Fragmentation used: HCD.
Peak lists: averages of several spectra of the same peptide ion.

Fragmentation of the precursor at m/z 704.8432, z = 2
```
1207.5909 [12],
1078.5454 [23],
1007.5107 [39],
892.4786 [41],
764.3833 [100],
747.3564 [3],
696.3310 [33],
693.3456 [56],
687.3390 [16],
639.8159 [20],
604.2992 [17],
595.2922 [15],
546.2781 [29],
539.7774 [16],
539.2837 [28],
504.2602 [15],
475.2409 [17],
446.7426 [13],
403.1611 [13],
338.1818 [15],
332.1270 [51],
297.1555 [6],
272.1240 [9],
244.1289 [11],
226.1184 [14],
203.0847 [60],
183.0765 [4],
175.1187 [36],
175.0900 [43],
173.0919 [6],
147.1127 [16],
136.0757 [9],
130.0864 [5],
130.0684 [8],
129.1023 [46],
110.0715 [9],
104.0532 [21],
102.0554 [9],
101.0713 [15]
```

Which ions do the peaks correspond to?
| m/z | ion |
|---|---|
| 175.1187 | y(1) +R |
| 338.1818 | y(2) +Y |
| 475.2409 | y(3) +H |
| 546.2781 | y(4) +A |
| 693.3456 | y(5) +F |
| 764.3833 | y(6) +A |
| 892.4786 | y(7) +K |
| 446.7426 | y(7)²⁺ |
| 539.2837 | y(9)²⁺ +AN |
| 203.0847 | b(2) +MA |
| 332.1270 | b(3) +E |
| 403.1611 | b(4) +A |
| 747.3564 | y(6)-NH3 |
| 595.2922 | y(10)-NH3²⁺ |
| 175.0900 | a(2) |
| 696.3310 | precursor-NH3²⁺ |
| 272.1240 | internal AEA |
| 102.0554 | Imm-E |
| 104.0532 | Imm-M |
| 110.0715 | Imm-H |
| 136.0757 | Imm-Y |
| 539.7774 | y(9)²⁺+i |

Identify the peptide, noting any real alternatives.
MAEANKAFAHYR, near certain

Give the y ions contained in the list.
y1, y2, y3, y4, y5, y6, y7 and y9.

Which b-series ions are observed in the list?
b2, b3 and b4.

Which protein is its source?
Small ribosomal subunit protein uS7 (rpsG, P02359), residues 144 to 155.

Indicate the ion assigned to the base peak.
Ion y(6) is the peak at m/z 764.3833: the last 6 residues (AFAHYR), charge 1+.